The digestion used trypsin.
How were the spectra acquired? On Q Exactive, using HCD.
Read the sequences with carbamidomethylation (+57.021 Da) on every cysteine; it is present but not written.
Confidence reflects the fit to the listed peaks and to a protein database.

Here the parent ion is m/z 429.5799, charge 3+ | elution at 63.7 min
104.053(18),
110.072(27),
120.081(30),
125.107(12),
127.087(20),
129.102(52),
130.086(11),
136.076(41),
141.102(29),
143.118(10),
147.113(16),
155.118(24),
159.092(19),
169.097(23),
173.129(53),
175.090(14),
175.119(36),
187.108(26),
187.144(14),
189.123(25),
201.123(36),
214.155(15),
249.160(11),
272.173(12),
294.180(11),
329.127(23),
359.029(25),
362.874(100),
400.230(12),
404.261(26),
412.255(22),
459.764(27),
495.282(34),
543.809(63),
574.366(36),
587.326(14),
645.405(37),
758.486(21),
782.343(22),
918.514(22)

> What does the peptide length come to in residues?
It contains 12 residues.

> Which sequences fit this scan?
1. LSPACLAGITKR (prob. 99%)

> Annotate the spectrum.
175.119 y1
404.261 y3
574.366 y5
645.405 y6
758.486 y7
918.514 y8
459.764 y8(2+)
495.282 y9(2+)
543.809 y10(2+)
362.874 y10(3+)
587.326 y11(2+)
201.123 b2
173.129 a2
329.127 int. PAC